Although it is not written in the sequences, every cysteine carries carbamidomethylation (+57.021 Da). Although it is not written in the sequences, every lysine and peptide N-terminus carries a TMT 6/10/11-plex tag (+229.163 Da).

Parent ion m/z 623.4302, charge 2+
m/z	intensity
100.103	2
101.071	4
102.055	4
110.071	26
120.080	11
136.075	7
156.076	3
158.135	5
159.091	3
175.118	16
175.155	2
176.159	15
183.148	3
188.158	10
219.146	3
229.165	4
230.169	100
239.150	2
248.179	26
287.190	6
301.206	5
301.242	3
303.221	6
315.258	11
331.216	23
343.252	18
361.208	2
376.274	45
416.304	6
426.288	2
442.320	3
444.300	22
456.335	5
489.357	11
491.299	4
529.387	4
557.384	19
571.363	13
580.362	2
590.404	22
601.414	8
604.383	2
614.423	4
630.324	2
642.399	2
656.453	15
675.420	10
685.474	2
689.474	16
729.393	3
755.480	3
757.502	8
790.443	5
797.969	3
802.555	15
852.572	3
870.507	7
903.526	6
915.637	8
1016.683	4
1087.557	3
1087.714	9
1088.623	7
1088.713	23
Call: TIIVTLK
ID confidence: 50%
Runners-up: TLLVTLK 50%
The I/L forms fit the peaks equally well.
Measured neutral mass: 1244.846 Da
Fragment matches (first sequence): intact tag = 230.169; a1+ = 303.221; b1+ = 331.216; y1+ = 376.274; a2+ = 416.304; b2-H2O+ = 426.288; b2+ = 444.300; y2+ = 489.357; a3+ = 529.387; b3+ = 557.384; y3+ = 590.404; precursor-H2O++ = 614.423; b4+ = 656.453; y4+ = 689.474; b5+ = 757.502; y5+ = 802.555; b6-H2O+ = 852.572; y6+ = 915.637

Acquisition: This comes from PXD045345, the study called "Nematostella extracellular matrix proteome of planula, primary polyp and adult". Source species: Nematostella vectensis. The sample: material: decellularized mesoglea (extracellular matrix). Enzyme used for proteolysis: trypsin. Instrument: Q Exactive.